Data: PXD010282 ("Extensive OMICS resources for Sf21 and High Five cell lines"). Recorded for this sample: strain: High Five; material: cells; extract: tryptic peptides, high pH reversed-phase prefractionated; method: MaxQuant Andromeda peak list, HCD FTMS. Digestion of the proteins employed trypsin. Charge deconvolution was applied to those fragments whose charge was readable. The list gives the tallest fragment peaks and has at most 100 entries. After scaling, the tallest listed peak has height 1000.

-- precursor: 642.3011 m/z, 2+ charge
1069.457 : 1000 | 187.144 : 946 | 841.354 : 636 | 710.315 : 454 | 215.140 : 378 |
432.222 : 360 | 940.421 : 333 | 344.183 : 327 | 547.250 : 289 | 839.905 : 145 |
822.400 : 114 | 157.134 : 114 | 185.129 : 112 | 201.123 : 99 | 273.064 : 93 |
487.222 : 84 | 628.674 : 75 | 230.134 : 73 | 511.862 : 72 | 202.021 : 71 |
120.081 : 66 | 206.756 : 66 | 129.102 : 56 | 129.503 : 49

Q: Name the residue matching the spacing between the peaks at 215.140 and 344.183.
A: The difference is 129.043, which corresponds to glutamate (E), residue mass 129.043.

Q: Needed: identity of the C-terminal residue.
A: R, arginine.

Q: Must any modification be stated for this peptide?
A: No reportable modification.

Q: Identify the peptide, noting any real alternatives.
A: TIEVMYDGEAR
Est. probability: 99%
Competing matches: none

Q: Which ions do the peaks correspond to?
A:
- 432.222: y4
- 547.250: y5
- 710.315: y6
- 841.354: y7
- 940.421: y8
- 1069.457: y9
- 215.140: b2
- 344.183: b3
- 187.144: a2